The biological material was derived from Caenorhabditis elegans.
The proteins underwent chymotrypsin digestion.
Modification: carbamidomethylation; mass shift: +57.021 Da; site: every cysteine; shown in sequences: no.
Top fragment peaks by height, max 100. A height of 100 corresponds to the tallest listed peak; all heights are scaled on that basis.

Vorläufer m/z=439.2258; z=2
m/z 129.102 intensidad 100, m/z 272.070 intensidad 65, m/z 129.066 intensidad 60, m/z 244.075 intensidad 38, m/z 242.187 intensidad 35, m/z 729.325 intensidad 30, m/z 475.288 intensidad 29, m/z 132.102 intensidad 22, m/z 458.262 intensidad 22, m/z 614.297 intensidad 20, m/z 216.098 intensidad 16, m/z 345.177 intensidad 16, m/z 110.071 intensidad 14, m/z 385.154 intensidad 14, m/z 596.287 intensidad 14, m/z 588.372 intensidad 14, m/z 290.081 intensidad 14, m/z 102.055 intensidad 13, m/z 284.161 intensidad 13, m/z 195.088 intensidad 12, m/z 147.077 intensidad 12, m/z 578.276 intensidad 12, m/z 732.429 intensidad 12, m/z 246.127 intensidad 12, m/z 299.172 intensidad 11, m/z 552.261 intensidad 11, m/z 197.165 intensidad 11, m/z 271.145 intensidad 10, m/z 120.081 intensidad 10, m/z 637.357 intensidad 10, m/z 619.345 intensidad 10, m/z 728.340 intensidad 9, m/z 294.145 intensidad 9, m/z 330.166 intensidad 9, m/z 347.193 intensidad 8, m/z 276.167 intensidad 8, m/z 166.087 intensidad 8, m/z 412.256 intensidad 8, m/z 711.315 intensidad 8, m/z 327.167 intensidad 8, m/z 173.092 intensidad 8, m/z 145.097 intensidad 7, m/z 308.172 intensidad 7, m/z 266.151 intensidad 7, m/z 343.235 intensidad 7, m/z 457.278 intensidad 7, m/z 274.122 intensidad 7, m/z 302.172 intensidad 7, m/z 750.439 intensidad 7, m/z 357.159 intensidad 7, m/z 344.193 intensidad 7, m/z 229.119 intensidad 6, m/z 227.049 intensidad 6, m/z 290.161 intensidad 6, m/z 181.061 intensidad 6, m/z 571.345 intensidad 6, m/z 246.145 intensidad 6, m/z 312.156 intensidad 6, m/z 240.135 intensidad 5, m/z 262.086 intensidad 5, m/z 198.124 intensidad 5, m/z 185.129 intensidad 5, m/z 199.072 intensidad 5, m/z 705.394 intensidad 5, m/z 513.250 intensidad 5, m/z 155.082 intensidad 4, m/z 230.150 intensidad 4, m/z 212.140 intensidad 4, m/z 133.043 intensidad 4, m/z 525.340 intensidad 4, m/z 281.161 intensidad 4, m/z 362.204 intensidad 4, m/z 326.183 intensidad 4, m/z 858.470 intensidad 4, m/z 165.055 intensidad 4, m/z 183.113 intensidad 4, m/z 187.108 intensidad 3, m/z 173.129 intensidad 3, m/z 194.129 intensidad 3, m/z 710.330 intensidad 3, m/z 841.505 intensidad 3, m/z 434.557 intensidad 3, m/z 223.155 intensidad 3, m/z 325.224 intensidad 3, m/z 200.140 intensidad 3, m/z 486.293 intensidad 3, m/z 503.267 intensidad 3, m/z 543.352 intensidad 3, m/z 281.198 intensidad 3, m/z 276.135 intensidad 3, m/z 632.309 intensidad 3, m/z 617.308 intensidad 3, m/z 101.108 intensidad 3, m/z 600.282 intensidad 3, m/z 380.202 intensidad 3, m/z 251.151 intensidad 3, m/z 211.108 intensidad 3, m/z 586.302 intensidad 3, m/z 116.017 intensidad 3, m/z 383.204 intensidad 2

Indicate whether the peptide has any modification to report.
None.

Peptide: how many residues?
The peptide has 7 residues.

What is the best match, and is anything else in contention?
ECLKTNL (prob. 0.99)

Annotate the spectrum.
Imm-K = 101.11; a1 = 102.06; y1 = 132.10; Imm-C(cam) = 133.04; y2-17 = 229.12; y2 = 246.15; a2 = 262.09; b2-18 = 272.07; b2 = 290.08; int LKT-18 = 325.22; int KTN-18 = 326.18; y3-17 = 330.17; int LKT = 343.24; int KTN = 344.19; y3 = 347.19; b3-18 = 385.15; y4-18 = 457.28; y4-17 = 458.26; y4 = 475.29; int CLKT = 503.27; b4-18 = 513.25; y5-17 = 571.35; y5 = 588.37; b5-18 = 614.30; b5 = 632.31; b6-18 = 728.34; b6-17 = 729.33

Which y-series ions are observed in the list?
y1, y2, y3, y4 and y5.

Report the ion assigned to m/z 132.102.
The ion y1 gives the peak at m/z 132.102; it corresponds to the last residue (L), charge 1+.

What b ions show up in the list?
b2 and b5.